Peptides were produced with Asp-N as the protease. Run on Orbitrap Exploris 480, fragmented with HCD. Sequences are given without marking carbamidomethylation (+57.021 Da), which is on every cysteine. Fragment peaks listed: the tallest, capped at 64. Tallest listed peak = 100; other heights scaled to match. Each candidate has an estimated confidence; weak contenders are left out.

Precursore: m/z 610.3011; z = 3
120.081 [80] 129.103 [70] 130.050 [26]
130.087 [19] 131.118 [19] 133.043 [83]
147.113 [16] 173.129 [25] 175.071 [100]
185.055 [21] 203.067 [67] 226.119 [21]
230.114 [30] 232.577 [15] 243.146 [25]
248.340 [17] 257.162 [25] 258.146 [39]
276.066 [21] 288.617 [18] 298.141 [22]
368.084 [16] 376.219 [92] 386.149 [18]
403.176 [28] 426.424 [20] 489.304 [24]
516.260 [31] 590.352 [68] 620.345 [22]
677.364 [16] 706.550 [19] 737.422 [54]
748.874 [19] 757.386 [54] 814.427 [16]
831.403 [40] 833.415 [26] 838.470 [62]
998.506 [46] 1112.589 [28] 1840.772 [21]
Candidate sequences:
1) DSLCNKLCTFTITQK [99%]
Elemental formula: C77H129N21O26S2; Monoisotopic mass: 1827.8859 Da; Precursor error: -2.4 ppm; Explained intensity: 78%; Backbone bonds with an ion: 11 of 14; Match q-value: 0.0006; Neutral mass: 1827.881 Da; Termini: one end was not made by the enzyme; Order not fixed by the main ion series: D1-S2, K6-L7, T13-Q14
Identified fragments: imm(F) = 120.08, y1-H2O = 129.10, y1-NH3 = 130.09, imm(C(cam)) = 133.04, y1 = 147.11, a2 = 175.07, b2-H2O = 185.06, b2 = 203.07, internal TQ = 230.11, internal NK = 243.15, y2-H2O = 257.16, y2-NH3 = 258.15, b3-H2O = 298.14, y3 = 376.22, internal CNK = 403.18, y4 = 489.30, internal LCNK = 516.26, y5 = 590.35, y10++ = 620.35, y11++ = 677.36, y6 = 737.42, y12-NH3++ = 748.87, y12++ = 757.39, b7 = 831.40, y7 = 838.47, y8 = 998.51